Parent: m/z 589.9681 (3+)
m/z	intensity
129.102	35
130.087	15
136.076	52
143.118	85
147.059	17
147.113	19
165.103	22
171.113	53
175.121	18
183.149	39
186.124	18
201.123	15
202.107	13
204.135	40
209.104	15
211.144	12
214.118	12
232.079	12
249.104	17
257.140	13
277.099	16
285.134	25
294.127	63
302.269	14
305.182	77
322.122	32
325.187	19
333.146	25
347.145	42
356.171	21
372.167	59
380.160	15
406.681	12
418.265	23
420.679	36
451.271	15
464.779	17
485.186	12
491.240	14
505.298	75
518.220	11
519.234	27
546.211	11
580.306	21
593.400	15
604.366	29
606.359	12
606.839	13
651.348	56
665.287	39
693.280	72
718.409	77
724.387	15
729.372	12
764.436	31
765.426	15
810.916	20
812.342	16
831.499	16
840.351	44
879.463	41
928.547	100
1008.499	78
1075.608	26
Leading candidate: FC(+71.04)YAHFPINVSITGK
Conf.: good, 90%
Error: +0.6 ppm; Matched intensity: 65%; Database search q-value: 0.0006; From protein: Large ribosomal subunit protein uL6 alpha-beta domain-containing protein (Esi_0010_0136, D8LC26); Neutral mass: 1766.882 Da
Peak identities:
928.547: y9
305.182: y3
718.409: y7
505.298: y5
693.280: b5
294.127: a2
372.167: YAH internal
136.076: immonium Y
840.351: b6
347.145: b5^2
204.135: y2
665.287: a5
183.149: PI-CO internal
420.679: b6^2
129.102: y1-H2O
322.122: b2
604.366: y6
519.234: YAHF internal
1075.608: y10
285.134: HF internal
418.265: y4
356.171: AHF internal
810.916: y14^2
147.113: y1
325.187: PIN internal
186.124: y2-H2O
464.779: y9^2
831.499: y8
130.087: y1-NH3
201.123: y4-NH3^2
209.104: AH internal
606.839: y11^2
257.140: HF-CO internal
211.144: PI internal
485.186: b3
214.118: NV internal
546.211: C(+71.04)YAH internal

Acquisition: Derived from Ectocarpus siliculosus. Experimental condition: strain: Ec32; material: histones from isolated nuclei; extract: acid-extracted histones, SDS-PAGE gel band, protease digest. The protein sample was treated with trypsin for digestion. Fragmentation by HCD; spectra measured on Q Exactive HF-X.